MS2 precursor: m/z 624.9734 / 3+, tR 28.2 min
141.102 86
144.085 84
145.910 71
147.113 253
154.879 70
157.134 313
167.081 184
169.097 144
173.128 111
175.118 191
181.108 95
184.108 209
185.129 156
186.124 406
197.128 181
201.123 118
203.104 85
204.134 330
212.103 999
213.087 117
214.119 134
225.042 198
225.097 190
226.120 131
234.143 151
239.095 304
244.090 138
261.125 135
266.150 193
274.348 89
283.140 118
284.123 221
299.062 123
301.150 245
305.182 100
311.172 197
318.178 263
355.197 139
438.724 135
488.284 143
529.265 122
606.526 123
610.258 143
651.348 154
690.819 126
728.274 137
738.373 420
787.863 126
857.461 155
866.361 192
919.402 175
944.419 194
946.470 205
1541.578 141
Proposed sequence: ALPNVTSDEAHSYAVNGK (confidence 0.90)
Modifications: none
Chemical formula: C80H125N23O29
Calculated monoisotopic mass: 1871.9014 Da
Matched intensity: 32%
Backbone bonds with an ion: 8 of 17
From protein: Isoleucine--tRNA ligase, cytoplasmic (MMYC01_202023, A0A175WCW8)
Species: Madurella mycetomatis
Measured neutral mass: 1871.898 Da
Labelled peaks:
y1: 147.11
y2: 204.13
y3: 318.18
y5: 488.28
y6: 651.35
y7: 738.37
y9: 946.47
b2: 185.13
y2-18: 186.12
y3-17: 301.15
y15-17^2: 787.86
a2: 157.13
internal-PNV: 311.17

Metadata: Sample from Madurella mycetomatis. Mycelia grown 7 days in iron-deplete medium, ground in liquid nitrogen, SDS lysis, FASP tryptic digest; 250 ng peptides on Dionex RSLCnano with Q Exactive, 2 h 13 min gradient, Top15 DDA; Proteome Discoverer search. Recorded for this sample: strain: MM55; material: mycelia; treatment: iron limitation; time: 7 days; medium: iron-deplete yeast nitrogen base with glucose and glutamine, pH 6.5; extract: SDS lysate, FASP tryptic digest. Proteolysis: trypsin. MS2 spectra: HCD, acquired on Q Exactive.